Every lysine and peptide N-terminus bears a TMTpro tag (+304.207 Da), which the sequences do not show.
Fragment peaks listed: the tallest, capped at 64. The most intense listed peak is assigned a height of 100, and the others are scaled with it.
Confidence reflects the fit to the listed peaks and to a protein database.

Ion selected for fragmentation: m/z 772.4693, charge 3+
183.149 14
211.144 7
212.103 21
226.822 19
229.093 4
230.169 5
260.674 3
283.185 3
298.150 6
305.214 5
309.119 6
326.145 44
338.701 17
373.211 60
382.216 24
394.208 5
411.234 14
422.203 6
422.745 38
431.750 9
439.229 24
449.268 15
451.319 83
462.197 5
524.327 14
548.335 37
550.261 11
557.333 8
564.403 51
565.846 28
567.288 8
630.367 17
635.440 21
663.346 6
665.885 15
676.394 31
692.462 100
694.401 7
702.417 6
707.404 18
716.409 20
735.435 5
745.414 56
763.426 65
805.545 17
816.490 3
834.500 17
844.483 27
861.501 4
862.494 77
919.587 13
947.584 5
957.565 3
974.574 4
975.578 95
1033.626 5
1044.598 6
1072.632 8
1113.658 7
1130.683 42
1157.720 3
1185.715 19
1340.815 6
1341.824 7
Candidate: GSVQSVLPIPNNLGAIK
Posterior probability: 0.99
Theoretical neutral mass: 2314.3870 Da; Intensity explained: 74%; Bonds covered: 15 of 16; Source protein: Tail-specific protease (prc, Q6MP94); Neutral mass: 2314.386 Da; Residues whose order the peaks leave open: G1-S2
Interpreted peaks: y_4 = 692.462, b_7 = 975.578, y_1 = 451.319, b_6 = 862.494, b_5 = 763.426, b_5-18 = 745.414, y_2 = 564.403, int PNN = 326.145, y_8 = 1130.683, b_3 = 548.335, b_4 = 676.394, y_8(2+) = 565.846, b_6-18 = 844.483, int IPNN = 439.229, y_3 = 635.440, int PN = 212.103, b_9 = 1185.715, y_5 = 805.545, a_6 = 834.500, b_2 = 449.268, int LP-28 = 183.149, y_6 = 919.587, int PNNLGA = 567.288, y_8-17(2+) = 557.333, b_8 = 1072.632, y_10 13C = 1341.824, int LP = 211.144, y_8-17 = 1113.658, y_10 = 1340.815, y_7 = 1033.626, cleaved tag = 305.214, a_7 = 947.584, a_5 = 735.435, int NN = 229.093, a_9 = 1157.720, b_7-18 = 957.565

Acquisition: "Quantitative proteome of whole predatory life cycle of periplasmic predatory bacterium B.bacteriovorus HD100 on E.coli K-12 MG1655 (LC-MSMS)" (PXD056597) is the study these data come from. The sample was obtained from Bdellovibrio bacteriovorus HD100. The sample: strain: HD100 and K-12 MG1655; material: cell pellet; genotype: wild type; medium: Ca/HEPES buffer. The protease here was trypsin. Instrument | Orbitrap Fusion Lumos.